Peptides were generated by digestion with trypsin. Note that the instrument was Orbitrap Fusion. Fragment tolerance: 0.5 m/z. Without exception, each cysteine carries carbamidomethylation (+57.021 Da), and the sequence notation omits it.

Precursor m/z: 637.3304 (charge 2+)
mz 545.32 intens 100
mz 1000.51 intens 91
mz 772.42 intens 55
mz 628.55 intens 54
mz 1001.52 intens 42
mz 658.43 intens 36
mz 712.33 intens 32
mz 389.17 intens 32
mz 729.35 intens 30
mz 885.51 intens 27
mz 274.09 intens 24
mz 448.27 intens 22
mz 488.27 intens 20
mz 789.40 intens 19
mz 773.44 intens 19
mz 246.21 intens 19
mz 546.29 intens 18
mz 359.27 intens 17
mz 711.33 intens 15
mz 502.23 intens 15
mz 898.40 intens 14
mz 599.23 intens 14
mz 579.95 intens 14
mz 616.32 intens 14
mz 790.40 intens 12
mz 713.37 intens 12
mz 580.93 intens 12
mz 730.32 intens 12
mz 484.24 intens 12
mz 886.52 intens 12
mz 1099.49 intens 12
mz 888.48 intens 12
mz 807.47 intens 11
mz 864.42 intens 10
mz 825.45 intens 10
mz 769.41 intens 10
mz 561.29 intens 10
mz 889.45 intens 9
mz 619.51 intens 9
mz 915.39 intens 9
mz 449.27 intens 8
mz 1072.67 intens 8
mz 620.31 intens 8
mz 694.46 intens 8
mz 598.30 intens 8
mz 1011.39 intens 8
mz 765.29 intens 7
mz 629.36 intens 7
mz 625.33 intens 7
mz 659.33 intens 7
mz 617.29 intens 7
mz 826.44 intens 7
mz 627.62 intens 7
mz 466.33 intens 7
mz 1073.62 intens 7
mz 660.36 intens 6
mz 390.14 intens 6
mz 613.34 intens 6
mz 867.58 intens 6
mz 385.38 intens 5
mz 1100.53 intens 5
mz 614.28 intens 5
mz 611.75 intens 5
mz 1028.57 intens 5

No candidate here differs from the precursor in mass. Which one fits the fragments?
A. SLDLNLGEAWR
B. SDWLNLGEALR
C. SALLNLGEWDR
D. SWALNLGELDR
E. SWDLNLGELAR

Result: E, SWDLNLGELAR. Matched b and y ions per candidate: 4 for A, 12 for B, 4 for C, 3 for D and 16 for E.

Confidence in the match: very strong, 99%
Matched peaks: 359.27 [y3]; 488.27 [y4]; 545.32 [y5]; 658.43 [y6]; 772.42 [y7]; 885.51 [y8]; 1000.51 [y9]; 274.09 [b2]; 389.17 [b3]; 502.23 [b4]; 616.32 [b5]; 729.35 [b6]; 915.39 [b8]; 1028.57 [b9]; 1099.49 [b10]; 867.58 [y8-H2O]; 484.24 [b4-H2O]; 598.30 [b5-H2O]; 599.23 [b5-NH3]; 711.33 [b6-H2O]; 712.33 [b6-NH3]; 769.41 [b7-NH3]; 898.40 [b8-NH3]; 1011.39 [b9-NH3]; 246.21 [y2 or a2]; 628.55 [parent-H2O++]; 390.14 [b3 M+1]; 546.29 [y5 M+1]; 617.29 [b5 M+1]; 659.33 [y6 M+1]; 713.37 [b6-NH3 M+1]; 730.32 [b6 M+1]; 773.44 [y7 M+1]; 886.52 [y8 M+1]; 1001.52 [y9 M+1]; 1100.53 [b10 M+1]